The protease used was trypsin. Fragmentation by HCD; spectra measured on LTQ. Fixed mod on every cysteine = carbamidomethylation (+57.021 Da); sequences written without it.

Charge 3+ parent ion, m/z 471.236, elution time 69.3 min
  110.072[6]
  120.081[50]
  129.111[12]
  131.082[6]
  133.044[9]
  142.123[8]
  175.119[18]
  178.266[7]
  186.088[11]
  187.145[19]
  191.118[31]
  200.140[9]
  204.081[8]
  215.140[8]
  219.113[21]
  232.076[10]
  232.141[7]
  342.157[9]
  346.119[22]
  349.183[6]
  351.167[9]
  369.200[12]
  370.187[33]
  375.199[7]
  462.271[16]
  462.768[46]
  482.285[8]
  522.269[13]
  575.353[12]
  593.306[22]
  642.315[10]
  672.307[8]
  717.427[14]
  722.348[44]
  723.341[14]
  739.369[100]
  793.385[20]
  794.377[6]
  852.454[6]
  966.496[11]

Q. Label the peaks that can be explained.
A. 175.119 -> y1 +R, 232.141 -> y2 +G, 369.200 -> y3 +H, 482.285 -> y4 +I, 642.315 -> y5 +C, 739.369 -> y6 +P, 370.187 -> y6²⁺, 852.454 -> y7 +I, 966.496 -> y8 +N, 215.140 -> b2 +LT, 722.348 -> y6-NH3, 187.145 -> a2, 186.088 -> internal AN, 204.081 -> internal CA-CO, 232.076 -> internal CA, 346.119 -> internal CAN, 110.072 -> imm. H, 133.044 -> imm. C(cam)

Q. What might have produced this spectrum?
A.
1) LTCANIPCIHGR	99%

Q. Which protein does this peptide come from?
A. N-acetylglucosamine kinase (RHE_CH03685, Q2K3Z6), residues 95 to 106.

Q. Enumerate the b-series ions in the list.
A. b2.